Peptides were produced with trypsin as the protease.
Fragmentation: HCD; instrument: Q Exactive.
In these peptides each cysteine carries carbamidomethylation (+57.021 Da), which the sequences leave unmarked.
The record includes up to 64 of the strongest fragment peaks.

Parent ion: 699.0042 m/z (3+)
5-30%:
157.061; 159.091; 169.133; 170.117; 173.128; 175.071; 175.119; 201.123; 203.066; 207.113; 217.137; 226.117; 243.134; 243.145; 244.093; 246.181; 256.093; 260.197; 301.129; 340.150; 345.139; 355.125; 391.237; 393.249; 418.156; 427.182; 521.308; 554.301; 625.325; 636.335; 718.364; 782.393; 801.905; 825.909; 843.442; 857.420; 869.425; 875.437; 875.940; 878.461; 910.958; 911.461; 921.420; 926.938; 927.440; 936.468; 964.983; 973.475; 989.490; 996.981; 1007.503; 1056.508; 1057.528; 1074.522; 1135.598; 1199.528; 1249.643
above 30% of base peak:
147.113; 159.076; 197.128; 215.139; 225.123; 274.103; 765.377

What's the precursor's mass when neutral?
M = (m/z − 1.00728) × 3 = 2093.991 Da.

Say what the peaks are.
a2 215.14; y3(2+) 197.13; y1 147.11; b2-H2O 225.12; y6 765.38; Imm-W 159.09; b3-H2O 340.15; y16(2+) M+1 927.44; y7 878.46; y2 246.18; y16(2+) 926.94; y8 1007.50; internal DQ 244.09; y13(2+) 782.39; y14(2+) 825.91; internal SS 175.07; y4 521.31; y15(2+) 869.43; y5 636.34; internal DS 203.07; internal SS-H2O 157.06; y10 1249.64; y9 1135.60; b4-H2O 427.18; b2 243.13; y3 393.25; y11(2+) 718.36; internal NK 243.15; y8-H2O 989.49; b11-H2O 1199.53; internal WN 301.13; y10(2+) 625.33

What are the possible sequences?
EIDSSGAWNKEIEDQFVK
Estimated confidence: 0.99
Next best: none

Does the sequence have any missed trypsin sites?
Uncut after K10; total 1.